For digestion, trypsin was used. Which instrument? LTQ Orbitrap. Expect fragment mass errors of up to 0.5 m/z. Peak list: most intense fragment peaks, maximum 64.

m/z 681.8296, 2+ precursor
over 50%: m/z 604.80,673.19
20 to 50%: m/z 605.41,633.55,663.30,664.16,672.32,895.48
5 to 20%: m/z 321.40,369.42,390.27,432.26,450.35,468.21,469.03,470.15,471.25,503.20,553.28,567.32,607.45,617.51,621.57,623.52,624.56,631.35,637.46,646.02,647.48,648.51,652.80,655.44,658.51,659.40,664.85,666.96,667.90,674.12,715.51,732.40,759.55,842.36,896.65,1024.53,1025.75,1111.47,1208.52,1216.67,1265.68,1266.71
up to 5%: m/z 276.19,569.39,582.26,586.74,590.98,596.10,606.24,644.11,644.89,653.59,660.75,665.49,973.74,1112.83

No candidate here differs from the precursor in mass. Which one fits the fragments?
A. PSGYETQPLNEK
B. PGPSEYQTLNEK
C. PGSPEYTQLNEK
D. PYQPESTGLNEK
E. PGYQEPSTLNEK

Selected: B, PGPSEYQTLNEK. In terms of matched b and y ions, the counts are 7 for A, 16 for B, 14 for C, 7 for D and 11 for E.

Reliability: 99%
Marked peaks: {"y2": 276.19, "y3": 390.27, "b5-H2O": 450.35, "b5": 468.21, "y4": 503.20, "y10++": 604.80, "y11-H2O++": 624.56, "b6": 631.35, "y11++": 633.55, "prec-H2O++": 673.19, "y6-NH3": 715.51, "y6": 732.40, "b7": 759.55, "b8-H2O": 842.36, "y7": 895.48, "y7 isotope": 896.65, "y8": 1024.53, "y9": 1111.47, "y10": 1208.52, "b11": 1216.67, "y11": 1265.68, "y11 isotope": 1266.71}